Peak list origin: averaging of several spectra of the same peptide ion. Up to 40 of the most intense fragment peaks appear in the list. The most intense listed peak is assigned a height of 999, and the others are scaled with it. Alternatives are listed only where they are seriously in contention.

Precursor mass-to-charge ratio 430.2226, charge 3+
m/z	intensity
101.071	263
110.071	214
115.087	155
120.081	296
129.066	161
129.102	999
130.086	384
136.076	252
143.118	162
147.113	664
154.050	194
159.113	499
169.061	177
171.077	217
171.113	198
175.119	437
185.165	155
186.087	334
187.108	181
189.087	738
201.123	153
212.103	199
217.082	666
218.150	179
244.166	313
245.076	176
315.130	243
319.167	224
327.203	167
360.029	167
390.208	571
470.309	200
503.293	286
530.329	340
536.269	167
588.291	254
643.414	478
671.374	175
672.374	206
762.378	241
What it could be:
* LGQEVWKEGDK (prob. 0.99)
PTMs: none | Explained intensity: 26% | Organism: Escherichia coli | Stretches of unproven order: Q3-V5, W6-D10
Peaks accounted for:
y1+ 147.113
y6+ 762.378
y10++ 588.291
b2+ 171.113
y1-H2O+ 129.102
y1-NH3+ 130.086
a2+ 143.118
Imm-Q 101.071

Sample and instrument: In terms of species, the sample is from Escherichia coli. Fragmentation: HCD.